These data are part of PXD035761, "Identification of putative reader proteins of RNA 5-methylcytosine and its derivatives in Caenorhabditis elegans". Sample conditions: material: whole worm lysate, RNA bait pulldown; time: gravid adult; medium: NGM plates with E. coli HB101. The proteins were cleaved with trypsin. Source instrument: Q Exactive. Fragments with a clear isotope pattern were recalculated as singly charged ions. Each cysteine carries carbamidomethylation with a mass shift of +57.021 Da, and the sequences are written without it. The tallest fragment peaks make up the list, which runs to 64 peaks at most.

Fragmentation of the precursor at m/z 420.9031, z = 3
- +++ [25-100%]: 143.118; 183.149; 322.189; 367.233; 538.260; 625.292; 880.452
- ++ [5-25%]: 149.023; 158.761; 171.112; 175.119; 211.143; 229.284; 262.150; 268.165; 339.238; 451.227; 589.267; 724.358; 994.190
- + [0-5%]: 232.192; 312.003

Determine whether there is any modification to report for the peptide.
No, none to report.

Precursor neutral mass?
1259.687 Da, where the mass equals 3 times (m/z − 1.00728).

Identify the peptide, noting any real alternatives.
1) GIPIGVVSSEFR, secure

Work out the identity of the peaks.
a2 = 143.118 | int(IP-CO) = 183.149 | y2 = 322.189 | y8 = 880.452 | y5 = 625.292 | y4 = 538.260 | int(PIGV) = 367.233 | b3 = 268.165 | int(IP) = 211.143 | y3 = 451.227 | y6 = 724.358 | b2 = 171.112 | y1 = 175.119

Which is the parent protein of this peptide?
Acetyl-CoA carboxylase (pod-2, H2L0M0), residues 1844 to 1855.